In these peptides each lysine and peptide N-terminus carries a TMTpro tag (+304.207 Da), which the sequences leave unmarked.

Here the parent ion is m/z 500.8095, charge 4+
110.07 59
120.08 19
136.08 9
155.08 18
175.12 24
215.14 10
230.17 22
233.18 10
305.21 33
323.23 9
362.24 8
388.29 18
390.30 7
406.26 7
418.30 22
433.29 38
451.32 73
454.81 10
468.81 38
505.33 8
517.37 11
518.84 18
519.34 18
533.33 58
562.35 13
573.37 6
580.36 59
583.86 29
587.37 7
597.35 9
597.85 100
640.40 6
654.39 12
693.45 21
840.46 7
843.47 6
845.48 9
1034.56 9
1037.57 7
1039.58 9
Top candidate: GAKAEEILEK (high)
Calculated mass: 1999.2135 Da; Error: -2.3 ppm; Explained intensity: 53%; Bond coverage: 8 of 9; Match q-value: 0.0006; Observed mass: 1999.209 Da; Order not fixed by the main ion series: A2-K3
Matched peaks:
110.07 59 n/a
120.08 19 n/a
136.08 9 n/a
155.08 18 n/a
175.12 24 n/a
215.14 10 n/a
230.17 22 n/a
233.18 10 n/a
305.21 33 tag ion
323.23 9 n/a
362.24 8 b1
388.29 18 n/a
390.30 7 n/a
406.26 7 n/a
418.30 22 n/a
433.29 38 b3^2
451.32 73 y1
454.81 10 n/a
468.81 38 b4^2
505.33 8 n/a
517.37 11 n/a
518.84 18 n/a
519.34 18 n/a
533.33 58 b5^2
562.35 13 y2-H2O
573.37 6 n/a
580.36 59 y2
583.86 29 n/a
587.37 7 n/a
597.35 9 n/a
597.85 100 b6^2
640.40 6 n/a
654.39 12 b7^2
693.45 21 y3
840.46 7 n/a
843.47 6 n/a
845.48 9 n/a
1034.56 9 n/a
1037.57 7 n/a
1039.58 9 n/a

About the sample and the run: The sample was taken from Homo sapiens. Conditions of this sample: strain: LNCaP; material: nuclear lysate. The proteins underwent trypsin digestion. Mass spectrometer Orbitrap Exploris 480, fragmentation HCD.